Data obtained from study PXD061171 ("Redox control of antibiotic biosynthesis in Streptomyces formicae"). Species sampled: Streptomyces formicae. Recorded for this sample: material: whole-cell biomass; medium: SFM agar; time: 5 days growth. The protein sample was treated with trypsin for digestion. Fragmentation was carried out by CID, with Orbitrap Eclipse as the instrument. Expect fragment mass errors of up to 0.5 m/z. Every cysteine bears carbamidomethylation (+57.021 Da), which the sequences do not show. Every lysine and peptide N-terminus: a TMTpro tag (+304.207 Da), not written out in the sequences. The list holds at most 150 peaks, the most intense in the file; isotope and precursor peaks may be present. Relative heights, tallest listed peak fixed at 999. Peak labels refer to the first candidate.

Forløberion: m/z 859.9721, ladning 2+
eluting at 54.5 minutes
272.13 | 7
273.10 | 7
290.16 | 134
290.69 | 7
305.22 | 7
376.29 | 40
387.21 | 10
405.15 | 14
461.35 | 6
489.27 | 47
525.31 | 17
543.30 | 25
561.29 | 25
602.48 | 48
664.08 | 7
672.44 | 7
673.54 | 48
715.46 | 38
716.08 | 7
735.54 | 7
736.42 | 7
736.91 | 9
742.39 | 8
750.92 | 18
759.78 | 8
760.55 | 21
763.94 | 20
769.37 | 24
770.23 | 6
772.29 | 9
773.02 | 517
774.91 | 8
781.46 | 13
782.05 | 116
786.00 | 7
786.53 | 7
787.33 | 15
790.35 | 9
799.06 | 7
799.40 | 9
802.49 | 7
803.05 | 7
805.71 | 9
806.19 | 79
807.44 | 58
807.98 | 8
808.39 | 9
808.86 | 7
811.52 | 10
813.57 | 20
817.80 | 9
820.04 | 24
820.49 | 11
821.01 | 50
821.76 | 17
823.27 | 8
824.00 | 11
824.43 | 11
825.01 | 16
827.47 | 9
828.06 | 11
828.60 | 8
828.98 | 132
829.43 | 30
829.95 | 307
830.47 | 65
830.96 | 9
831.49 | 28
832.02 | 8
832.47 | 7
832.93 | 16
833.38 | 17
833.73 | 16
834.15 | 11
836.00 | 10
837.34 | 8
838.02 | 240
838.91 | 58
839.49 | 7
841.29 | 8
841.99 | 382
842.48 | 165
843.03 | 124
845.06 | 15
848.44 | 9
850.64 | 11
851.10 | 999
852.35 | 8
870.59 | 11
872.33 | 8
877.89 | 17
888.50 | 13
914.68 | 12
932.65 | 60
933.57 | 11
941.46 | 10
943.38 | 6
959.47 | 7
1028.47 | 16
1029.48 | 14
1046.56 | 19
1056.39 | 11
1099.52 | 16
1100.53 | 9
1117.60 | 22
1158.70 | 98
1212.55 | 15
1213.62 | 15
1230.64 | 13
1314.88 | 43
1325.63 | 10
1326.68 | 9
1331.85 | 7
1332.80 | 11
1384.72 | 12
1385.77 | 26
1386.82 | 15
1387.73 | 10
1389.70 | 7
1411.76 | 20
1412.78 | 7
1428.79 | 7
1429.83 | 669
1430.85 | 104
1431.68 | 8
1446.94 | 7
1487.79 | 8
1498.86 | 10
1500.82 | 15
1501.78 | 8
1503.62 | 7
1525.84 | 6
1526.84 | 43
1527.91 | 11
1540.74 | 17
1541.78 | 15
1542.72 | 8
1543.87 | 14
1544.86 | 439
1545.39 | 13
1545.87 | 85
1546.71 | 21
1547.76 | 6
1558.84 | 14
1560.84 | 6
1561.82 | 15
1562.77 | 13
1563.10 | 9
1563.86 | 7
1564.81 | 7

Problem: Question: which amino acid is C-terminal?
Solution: Arginine, R.

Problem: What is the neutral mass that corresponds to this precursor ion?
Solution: Subtract 1.00728 from the m/z and multiply the result by 2: 1717.930 Da.

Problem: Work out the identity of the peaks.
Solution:
290.16	y(2) +DR
561.29	y(4) +RD
1117.60	y(10)
376.29	b(1) +A
489.27	b(2) +I
602.48	b(3) +L
673.54	b(4) +A
760.55	b(5) +S
932.65	b(7) +AT
1158.70	b(9) +PE
1314.88	b(10) +R
1429.83	b(11) +D
715.46	b(11)^2
1544.86	b(12) +D
773.02	b(12)^2
543.30	y(4)-18
769.37	y(6)-18
813.57	b(6)-18
1526.84	b(12)-18
851.10	prec-18^2
770.23	y(6)-18 13C
933.57	b(7) 13C
1430.85	b(11) 13C
1527.91	b(12)-18 13C

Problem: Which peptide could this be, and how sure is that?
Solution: AILASATPERDDR
Probability: 99%

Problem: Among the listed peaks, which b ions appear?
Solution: b1, b2, b3, b4, b5, b7, b9, b10, b11 and b12.

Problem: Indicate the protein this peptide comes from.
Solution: non-specific serine/threonine protein kinase (KY5_2389c, A0A291Q7F2), residues 548 to 560.